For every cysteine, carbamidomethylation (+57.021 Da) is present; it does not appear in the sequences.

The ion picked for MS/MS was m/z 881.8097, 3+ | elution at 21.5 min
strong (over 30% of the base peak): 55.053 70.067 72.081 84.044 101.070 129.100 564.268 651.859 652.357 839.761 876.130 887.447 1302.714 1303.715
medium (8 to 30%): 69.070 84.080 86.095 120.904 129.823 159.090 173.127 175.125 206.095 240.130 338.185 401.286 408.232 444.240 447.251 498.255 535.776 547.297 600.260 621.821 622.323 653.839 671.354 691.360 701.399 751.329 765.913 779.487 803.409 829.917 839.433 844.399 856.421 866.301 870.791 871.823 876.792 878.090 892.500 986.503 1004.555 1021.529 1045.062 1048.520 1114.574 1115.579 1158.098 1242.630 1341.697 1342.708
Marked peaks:
338.185: y2
564.268: y4
892.500: y7
1021.529: y8
1302.714: y11
651.859: y11(2+)
701.399: y12(2+)
1158.098: y20(2+)
444.240: b4
887.447: b8
986.503: b9
1114.574: b10
1242.630: b11
621.821: b11(2+)
1341.697: b12
671.354: b12(2+)
876.130: precursor-NH3(3+)
498.255: int PLAES
70.067: Imm-P
72.081: Imm-V
84.044: Imm-E-H2O
84.080: Imm-K-NH3
86.095: Imm-L/I
101.070: Imm-Q
652.357: y11(2+) 13C
1115.579: b10 13C
1303.715: y11 13C
1342.708: b12 13C
Hits:
- KISDINSEVQQVPLAESLKPEYR [near certain, 99%]
Modified residues: none | Elemental formula: C116H191N31O39 | Calculated mass: 2642.3915 Da | Error: +5.9 ppm | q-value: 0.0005 | Source protein: Sperm equatorial segment protein 1 (SPESP1, A0A9L0RL64)

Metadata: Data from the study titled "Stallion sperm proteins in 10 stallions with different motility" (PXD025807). The sample under study is from Equus caballus. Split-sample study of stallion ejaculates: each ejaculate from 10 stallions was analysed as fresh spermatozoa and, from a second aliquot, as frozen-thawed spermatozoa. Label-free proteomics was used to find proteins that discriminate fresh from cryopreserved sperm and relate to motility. Experimental condition: material: spermatozoa; method: reversed-phase UHPLC, positive ESI, Q-TOF, auto MS/MS, label-free. Protease for the digest: trypsin. Fragmentation was carried out by CID.